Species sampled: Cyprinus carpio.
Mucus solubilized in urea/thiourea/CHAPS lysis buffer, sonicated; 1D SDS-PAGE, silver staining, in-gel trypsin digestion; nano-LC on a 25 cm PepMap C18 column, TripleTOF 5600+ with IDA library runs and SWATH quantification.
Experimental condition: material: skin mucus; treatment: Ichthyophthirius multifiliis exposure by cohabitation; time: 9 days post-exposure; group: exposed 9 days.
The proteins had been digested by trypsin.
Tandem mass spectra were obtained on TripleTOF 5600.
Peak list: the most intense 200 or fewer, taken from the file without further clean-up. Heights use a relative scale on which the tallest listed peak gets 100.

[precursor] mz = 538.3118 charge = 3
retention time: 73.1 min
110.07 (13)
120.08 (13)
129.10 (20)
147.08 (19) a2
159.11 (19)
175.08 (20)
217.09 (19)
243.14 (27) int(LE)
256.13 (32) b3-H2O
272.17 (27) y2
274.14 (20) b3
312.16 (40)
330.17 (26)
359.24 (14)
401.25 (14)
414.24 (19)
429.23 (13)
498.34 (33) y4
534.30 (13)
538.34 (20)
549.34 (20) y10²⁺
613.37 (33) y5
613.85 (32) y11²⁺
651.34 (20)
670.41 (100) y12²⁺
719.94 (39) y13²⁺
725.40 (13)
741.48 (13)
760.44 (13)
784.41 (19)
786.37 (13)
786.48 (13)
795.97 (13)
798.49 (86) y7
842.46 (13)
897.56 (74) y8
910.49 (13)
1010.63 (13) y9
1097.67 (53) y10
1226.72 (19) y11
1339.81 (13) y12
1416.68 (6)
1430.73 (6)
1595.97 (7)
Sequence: SSVLESLVGKDLLPR - 0.99
Modified residues: none
Backbone bonds with an ion: 10 of 14
Order taken from the database: G9-K10, P14-R15